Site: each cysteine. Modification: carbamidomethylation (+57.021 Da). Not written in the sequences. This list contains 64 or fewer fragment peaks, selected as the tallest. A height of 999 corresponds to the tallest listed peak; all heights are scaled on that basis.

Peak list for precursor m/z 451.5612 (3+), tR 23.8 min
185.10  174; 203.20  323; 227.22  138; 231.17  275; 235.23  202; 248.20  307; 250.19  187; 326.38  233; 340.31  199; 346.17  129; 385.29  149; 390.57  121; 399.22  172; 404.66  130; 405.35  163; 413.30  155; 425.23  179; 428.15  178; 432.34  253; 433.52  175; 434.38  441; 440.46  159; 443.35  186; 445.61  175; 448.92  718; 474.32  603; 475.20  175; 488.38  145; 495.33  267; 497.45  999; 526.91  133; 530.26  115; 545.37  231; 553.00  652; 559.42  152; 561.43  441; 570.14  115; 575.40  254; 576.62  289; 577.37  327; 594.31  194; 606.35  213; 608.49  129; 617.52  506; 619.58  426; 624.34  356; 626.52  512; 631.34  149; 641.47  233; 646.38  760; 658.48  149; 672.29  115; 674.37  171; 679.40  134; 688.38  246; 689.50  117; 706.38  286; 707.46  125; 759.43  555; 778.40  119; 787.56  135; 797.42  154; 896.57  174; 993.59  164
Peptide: TEEPHIATPETK
Confidence: high, 99%
Mass error: -0.1 ppm | Intensity explained: 39% | Neutral mass: 1351.662 Da | Residues the ladder does not order: P9-E10, T11-K12
Identified fragments: 497.45 (y9^2+); 646.38 (y6); 448.92 (y8^2+); 474.32 (y4); 759.43 (y7); 626.52 (y11^2+); 203.20 (a2); 248.20 (y2); 231.17 (b2); 575.40 (y5); 594.31 (b5); 475.20 (y4 isotope); 445.61 (prec-H2O^3+); 896.57 (y8); 993.59 (y9); 440.46 (b8^2+); 778.40 (b7)

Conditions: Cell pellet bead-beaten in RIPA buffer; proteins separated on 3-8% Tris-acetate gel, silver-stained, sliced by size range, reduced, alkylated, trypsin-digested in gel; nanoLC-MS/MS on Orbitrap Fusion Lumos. Experimental condition: run type: fraction series; organism: Candidatus Nanohaloarchaeum antarcticus with Halorubrum lacusprofundi (enrichment co-culture); material: cells (whole cell protein extract); extract: SDS-PAGE gel slice, in-gel trypsin digest; fraction: gel slice 175-315 kDa. Protein digestion was performed with trypsin. Recorded on Orbitrap Fusion Lumos. The fragment scans are low resolution (about ±0.5 m/z).